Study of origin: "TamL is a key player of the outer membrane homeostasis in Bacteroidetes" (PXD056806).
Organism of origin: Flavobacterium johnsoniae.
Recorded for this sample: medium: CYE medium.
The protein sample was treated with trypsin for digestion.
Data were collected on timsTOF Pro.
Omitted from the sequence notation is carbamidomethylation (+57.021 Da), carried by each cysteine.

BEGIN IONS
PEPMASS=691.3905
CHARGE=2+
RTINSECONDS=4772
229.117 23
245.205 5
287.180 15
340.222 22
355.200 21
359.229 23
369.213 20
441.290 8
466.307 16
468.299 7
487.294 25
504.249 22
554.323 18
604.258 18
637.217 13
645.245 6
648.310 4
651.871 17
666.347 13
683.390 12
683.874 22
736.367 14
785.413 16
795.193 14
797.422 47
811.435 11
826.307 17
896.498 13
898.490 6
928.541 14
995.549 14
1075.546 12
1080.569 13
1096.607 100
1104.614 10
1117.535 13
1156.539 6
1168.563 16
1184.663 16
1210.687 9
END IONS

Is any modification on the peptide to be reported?
No modification to report.

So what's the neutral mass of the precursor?
Using (m/z − 1.00728) × 2, the mass is 1380.766 Da.

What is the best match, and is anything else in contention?
TALTVVNELFFK (almost certain, 99%)

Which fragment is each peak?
{"369.21": "b4-H2O", "504.25": "internal-NELF", "554.32": "y4", "666.35": "y5-NH3", "683.39": "y5", "797.42": "y6", "811.44": "b8-NH3", "896.50": "y7", "995.55": "y8", "1096.61": "y9"}

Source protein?
Candidate beta-glycosidase Glycoside hydrolase family 2 (Fjoh_3111, A5FF86), residues 214 to 225.